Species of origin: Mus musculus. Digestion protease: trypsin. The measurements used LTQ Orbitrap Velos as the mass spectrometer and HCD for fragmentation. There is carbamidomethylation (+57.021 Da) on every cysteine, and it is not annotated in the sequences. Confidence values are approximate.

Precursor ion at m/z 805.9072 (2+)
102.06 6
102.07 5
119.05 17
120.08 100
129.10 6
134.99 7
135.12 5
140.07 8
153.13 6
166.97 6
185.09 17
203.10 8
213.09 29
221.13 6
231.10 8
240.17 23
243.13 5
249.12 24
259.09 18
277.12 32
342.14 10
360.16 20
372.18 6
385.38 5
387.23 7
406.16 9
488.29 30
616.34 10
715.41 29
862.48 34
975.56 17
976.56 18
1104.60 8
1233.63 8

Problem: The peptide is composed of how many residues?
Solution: It has 13 residues.

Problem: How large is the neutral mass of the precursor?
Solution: The m/z less the proton mass (1.00728), all multiplied by 2, is 1609.800 Da.

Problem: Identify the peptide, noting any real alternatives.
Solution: ETFEELFVQTFSK(+6)
Posterior probability: 99%

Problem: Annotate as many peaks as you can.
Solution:
153.13	y1
240.17	y2
387.23	y3
488.29	y4
616.34	y5
715.41	y6
862.48	y7
975.56	y8
1104.60	y9
231.10	b2
135.12	y1-H2O
213.09	b2-H2O
360.16	b3-H2O
102.06	a1
203.10	a2
221.13	internal TF-CO
243.13	internal EL
249.12	internal TF
259.09	internal EE
277.12	internal FE
372.18	internal EEL
406.16	internal FEE
120.08	F immonium
976.56	y8 isotope